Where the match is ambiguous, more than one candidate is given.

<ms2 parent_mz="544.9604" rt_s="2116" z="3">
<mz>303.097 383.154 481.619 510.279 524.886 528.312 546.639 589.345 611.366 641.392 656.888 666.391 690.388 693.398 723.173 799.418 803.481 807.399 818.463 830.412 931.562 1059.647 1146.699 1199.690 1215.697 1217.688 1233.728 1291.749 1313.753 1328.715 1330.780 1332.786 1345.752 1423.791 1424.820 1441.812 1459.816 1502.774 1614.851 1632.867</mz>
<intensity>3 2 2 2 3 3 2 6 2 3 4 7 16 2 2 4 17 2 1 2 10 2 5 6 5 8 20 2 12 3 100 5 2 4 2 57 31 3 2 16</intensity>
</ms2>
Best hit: (ac)-MEPSSKKLTGRLML
P(correct): 99%
Calculated monoisotopic mass: 1631.8739 Da
Bonds covered: 9 of 13
Precursor neutral mass: 1631.859 Da
Peak labels: 303.10: b2, 528.31: internal PSSKK, 589.35: y5, 641.39: internal PSSKKL, 656.89: y12-18^2, 690.39: y6, 803.48: y7, 830.41: b7, 931.56: y8, 1059.65: y9, 1146.70: y10, 1215.70: y11-18, 1233.73: y11, 1313.75: y12-17, 1330.78: y12, 1441.81: y13-18, 1459.82: y13, 1632.87: precursor

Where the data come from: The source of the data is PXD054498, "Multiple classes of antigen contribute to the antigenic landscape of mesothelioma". The biological material was derived from Homo sapiens. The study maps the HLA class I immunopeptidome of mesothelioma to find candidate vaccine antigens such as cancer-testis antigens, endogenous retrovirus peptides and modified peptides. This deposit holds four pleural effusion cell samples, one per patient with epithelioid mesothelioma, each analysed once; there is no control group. Conditions of this sample: material: pleural effusion cells; clinical group: epithelioid malignant pleural mesothelioma; extract: HLA class I peptides (W6/32 immunoprecipitation). The analysis was done without digesting the sample with a protease. MS/MS acquired on Bruker Daltonics timsTOF series.